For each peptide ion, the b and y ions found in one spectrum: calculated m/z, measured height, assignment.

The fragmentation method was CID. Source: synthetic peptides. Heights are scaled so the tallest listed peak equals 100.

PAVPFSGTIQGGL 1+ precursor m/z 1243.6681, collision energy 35
512.287 ... 1 (b5)
599.319 ... 2 (b6)
656.340 ... 1 (b7)
732.389 ... 6 (y8)
757.388 ... 3 (b8)
870.472 ... 10 (b9)
976.510 ... 100 (y10)
998.531 ... 19 (b10)
1055.552 ... 7 (b11)
1075.578 ... 13 (y11)
1112.573 ... 8 (b12)

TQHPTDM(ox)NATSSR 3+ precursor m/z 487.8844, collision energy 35
230.114 ... 5 (b2)
262.151 ... 3 (y2)
318.159 ... 5 (y6 2+)
340.654 ... 2 (b6 2+)
349.183 ... 18 (y3)
367.172 ... 8 (b3)
391.677 ... 11 (y7 2+)
414.171 ... 20 (b7 2+)
449.190 ... 12 (y8 2+)
450.231 ... 100 (y4)
464.225 ... 8 (b4)
471.193 ... 35 (b8 2+)
499.714 ... 3 (y9 2+)
506.711 ... 57 (b9 2+)
521.268 ... 12 (y5)
548.240 ... 22 (y10 2+)
557.235 ... 11 (b10 2+)
565.273 ... 5 (b5)
616.770 ... 11 (y11 2+)
635.311 ... 15 (y6)
680.300 ... 5 (b6)
827.335 ... 5 (b7)

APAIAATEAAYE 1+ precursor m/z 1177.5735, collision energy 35
424.255 ... 4 (b5)
495.293 ... 4 (b6)
596.340 ... 2 (b7)
683.288 ... 6 (y6)
725.383 ... 21 (b8)
754.325 ... 4 (y7)
796.420 ... 47 (b9)
825.362 ... 2 (y8)
867.457 ... 68 (b10)
938.447 ... 1 (y9)
1009.484 ... 1 (y10)
1030.520 ... 100 (b11)

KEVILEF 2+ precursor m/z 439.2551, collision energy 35
166.086 ... 100 (y1)
295.129 ... 14 (y2)
356.716 ... 5 (b6 2+)
357.213 ... 55 (b3)
408.213 ... 18 (y3)
470.297 ... 17 (b4)
521.297 ... 6 (y4)
583.381 ... 32 (b5)
712.424 ... 92 (b6)

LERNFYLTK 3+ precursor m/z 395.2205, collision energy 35
147.113 ... 4 (y1)
181.126 ... 3 (y3 2+)
243.134 ... 7 (b2)
248.160 ... 10 (y2)
257.143 ... 3 (b4 2+)
262.658 ... 10 (y4 2+)
330.677 ... 16 (b5 2+)
336.192 ... 9 (y5 2+)
361.245 ... 80 (y3)
399.235 ... 3 (b3)
412.208 ... 15 (b6 2+)
468.751 ... 2 (b7 2+)
471.264 ... 66 (y7 2+)
513.278 ... 7 (b4)
519.274 ... 4 (b8 2+)
524.308 ... 40 (y4)
535.785 ... 100 (y8 2+)
660.346 ... 10 (b5)
671.376 ... 1 (y5)
823.410 ... 3 (b6)

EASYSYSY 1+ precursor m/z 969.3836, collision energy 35
288.119 ... 2 (b3)
432.177 ... 25 (y3)
451.182 ... 23 (b4)
519.209 ... 31 (y4)
538.214 ... 38 (b5)
682.272 ... 44 (y5)
701.278 ... 100 (b6)
769.304 ... 75 (y6)
788.310 ... 79 (b7)

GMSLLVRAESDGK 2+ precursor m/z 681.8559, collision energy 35
204.134 ... 16 (y2)
276.101 ... 4 (b3)
303.640 ... 1 (y6 2+)
319.161 ... 3 (y3)
389.185 ... 2 (b4)
406.193 ... 16 (y4)
431.225 ... 1 (y8 2+)
479.263 ... 1 (b9 2+)
487.767 ... 5 (y9 2+)
502.269 ... 3 (b5)
535.236 ... 6 (y5)
544.309 ... 6 (y10 2+)
580.292 ... 2 (b11 2+)
587.825 ... 27 (y11 2+)
601.338 ... 3 (b6)
606.273 ... 10 (y6)
608.803 ... 2 (b12 2+)
653.345 ... 11 (y12 2+)
757.439 ... 10 (b7)
762.374 ... 20 (y7)
828.476 ... 5 (b8)
861.442 ... 26 (y8)
957.519 ... 44 (b9)
974.527 ... 17 (y9)
1044.551 ... 10 (b10)
1087.611 ... 5 (y10)
1159.578 ... 100 (b11)
1174.643 ... 8 (y11)
1216.599 ... 13 (b12)

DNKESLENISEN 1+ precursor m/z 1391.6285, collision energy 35
487.215 ... 4 (b4)
574.247 ... 4 (b5)
576.262 ... 1 (y5)
687.331 ... 11 (b6)
705.305 ... 2 (y6)
816.373 ... 22 (b7)
818.389 ... 3 (y7)
905.421 ... 6 (y8)
930.416 ... 16 (b8)
1034.464 ... 3 (y9)
1043.500 ... 74 (b9)
1130.532 ... 17 (b10)
1162.559 ... 16 (y10)
1259.575 ... 100 (b11)
1276.602 ... 90 (y11)

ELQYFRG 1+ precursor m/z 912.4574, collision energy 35
371.193 ... 8 (b3)
379.209 ... 3 (y3)
534.256 ... 5 (b4)
542.272 ... 9 (y4)
670.331 ... 5 (y5)
681.324 ... 6 (b5)
783.415 ... 100 (y6)
837.425 ... 35 (b6)